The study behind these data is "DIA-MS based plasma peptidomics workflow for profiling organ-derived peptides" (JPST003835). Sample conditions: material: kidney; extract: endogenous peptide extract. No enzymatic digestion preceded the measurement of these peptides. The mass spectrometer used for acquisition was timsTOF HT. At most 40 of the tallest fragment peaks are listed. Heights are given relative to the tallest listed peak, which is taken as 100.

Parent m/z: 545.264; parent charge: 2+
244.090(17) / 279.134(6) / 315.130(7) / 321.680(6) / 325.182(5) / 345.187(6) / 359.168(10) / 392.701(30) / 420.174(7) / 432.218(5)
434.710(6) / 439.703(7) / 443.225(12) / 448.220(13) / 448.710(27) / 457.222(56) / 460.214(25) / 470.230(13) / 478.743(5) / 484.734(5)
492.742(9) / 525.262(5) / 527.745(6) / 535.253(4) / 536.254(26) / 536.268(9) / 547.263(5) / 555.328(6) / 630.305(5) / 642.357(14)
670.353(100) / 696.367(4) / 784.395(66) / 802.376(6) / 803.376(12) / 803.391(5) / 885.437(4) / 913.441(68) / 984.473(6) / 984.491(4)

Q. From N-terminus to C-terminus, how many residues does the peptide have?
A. 10 amino acid residues.

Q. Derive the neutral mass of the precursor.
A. 1088.513 Da, the result of (m/z minus 1.00728) times 2.

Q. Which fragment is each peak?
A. 420.174 y4 | 630.305 y6 +PI | 359.168 b3 +DSR | 460.214 b4 +T | 279.134 b5(2+) +P | 670.353 b6 +I | 784.395 b7 +N | 392.701 b7(2+) | 913.441 b8 +E | 457.222 b8(2+) | 984.473 b9 +A | 492.742 b9(2+) | 478.743 y9-H2O(2+) | 448.220 b8-H2O(2+) | 448.710 b8-NH3(2+) | 432.218 a4 | 642.357 a6 | 536.254 parent-H2O(2+) | 315.130 internal-NEA | 345.187 internal-SRT

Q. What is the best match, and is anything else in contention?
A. DSRTPINEAS (0.99)